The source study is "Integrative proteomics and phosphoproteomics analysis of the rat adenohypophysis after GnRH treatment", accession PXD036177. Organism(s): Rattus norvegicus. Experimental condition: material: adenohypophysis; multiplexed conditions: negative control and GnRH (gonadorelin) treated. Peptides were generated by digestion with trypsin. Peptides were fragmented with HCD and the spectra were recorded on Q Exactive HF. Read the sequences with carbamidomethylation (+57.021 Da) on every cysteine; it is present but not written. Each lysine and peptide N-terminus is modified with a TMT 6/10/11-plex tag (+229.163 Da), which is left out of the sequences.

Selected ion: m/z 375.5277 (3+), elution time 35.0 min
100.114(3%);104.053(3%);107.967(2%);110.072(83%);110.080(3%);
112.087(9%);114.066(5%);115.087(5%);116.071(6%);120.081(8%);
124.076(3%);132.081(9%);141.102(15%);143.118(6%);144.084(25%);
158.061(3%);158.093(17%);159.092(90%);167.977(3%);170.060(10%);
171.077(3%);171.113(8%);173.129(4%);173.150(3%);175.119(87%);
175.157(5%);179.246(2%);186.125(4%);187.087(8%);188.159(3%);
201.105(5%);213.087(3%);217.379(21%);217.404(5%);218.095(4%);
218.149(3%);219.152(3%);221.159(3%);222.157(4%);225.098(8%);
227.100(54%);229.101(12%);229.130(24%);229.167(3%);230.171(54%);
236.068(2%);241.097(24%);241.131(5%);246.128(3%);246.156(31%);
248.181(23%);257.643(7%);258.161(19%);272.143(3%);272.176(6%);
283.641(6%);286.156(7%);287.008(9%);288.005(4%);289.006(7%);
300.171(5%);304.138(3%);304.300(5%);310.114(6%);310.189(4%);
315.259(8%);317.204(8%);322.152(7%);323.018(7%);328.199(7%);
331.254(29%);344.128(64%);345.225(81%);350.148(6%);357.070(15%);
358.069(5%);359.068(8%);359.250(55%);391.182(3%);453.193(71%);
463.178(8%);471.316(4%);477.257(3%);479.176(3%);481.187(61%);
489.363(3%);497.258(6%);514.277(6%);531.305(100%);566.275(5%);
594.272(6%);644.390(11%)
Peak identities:
| m/z | ion |
|---|---|
| 175.12 | y1 +R |
| 322.15 | y2 +M(ox) |
| 453.19 | y3 +M |
| 227.10 | y3(2+) |
| 566.28 | y4 +I |
| 283.64 | y4(2+) |
| 158.09 | y1-NH3 |
| 317.20 | a1 |
| 104.05 | imm M |
| 112.09 | imm R-NH3 |
| 230.17 | tag ion |
Top candidate: DVDIMM(ox)R (prob. 70%); or DVDIM(ox)MR (prob. 5%)